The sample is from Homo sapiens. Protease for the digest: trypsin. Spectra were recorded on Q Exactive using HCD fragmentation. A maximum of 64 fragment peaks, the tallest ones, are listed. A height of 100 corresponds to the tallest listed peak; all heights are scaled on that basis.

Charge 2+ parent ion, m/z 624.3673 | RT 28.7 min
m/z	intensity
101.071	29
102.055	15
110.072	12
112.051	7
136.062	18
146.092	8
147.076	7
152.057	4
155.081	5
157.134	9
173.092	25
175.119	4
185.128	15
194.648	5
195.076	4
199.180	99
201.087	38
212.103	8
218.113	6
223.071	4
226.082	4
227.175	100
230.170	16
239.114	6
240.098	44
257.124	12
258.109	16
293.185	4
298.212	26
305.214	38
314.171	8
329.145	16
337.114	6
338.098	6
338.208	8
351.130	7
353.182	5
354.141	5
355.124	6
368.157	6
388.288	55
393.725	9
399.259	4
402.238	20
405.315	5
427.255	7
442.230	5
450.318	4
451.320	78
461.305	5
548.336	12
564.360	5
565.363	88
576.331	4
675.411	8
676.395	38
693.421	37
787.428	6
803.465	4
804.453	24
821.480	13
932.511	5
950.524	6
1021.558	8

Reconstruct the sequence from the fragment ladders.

With a charge of 2+, the precursor at m/z 624.3673 amounts to 1246.720 Da as a neutral molecule.

The y series is read from the C-terminus and starts from water plus a proton (19.018):
y1 451.320: +432.302 = K(+304.21)
y2 565.363: +114.043 = N
y3 693.421: +128.058 = Q
y4 821.480: +128.059 = Q
y5 950.524: +129.044 = E
y6 1021.558: +71.034 = A
Remaining mass between the last y ion and MH+: 226.17 = maybe L/I + L/I

Reading the b ions from the N-terminus, with a proton (1.007) as the start:
b2 227.175: +226.168 = maybe L/I + L/I
b3 298.212: +71.037 = A
b4 427.255: +129.043 = E

Result: [226.168]AEQQNK[TMTpro], incomplete where a mass is shown.

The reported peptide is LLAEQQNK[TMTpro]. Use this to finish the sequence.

The gap of 226.168 is LL, calculated 226.168.
The peptide's calculated mass is 1246.721 Da.

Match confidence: 99%
Interpreted peaks:
101.071,imm Q
102.055,imm E
157.134,int. LA-CO
173.092,int. AE-CO
185.128,int. LA
199.180,a2
201.087,int. AE
227.175,b2
240.098,int. EQ-H2O
257.124,int. QQ
258.109,int. EQ
298.212,b3
305.214,tag ion
314.171,int. LAE
329.145,int. AEQ
399.259,a4
427.255,b4
442.230,int. LAEQ
451.320,y1
548.336,y2-NH3
565.363,y2
675.411,y3-H2O
676.395,y3-NH3
693.421,y3
803.465,y4-H2O
804.453,y4-NH3
821.480,y4
932.511,y5-H2O
950.524,y5
1021.558,y6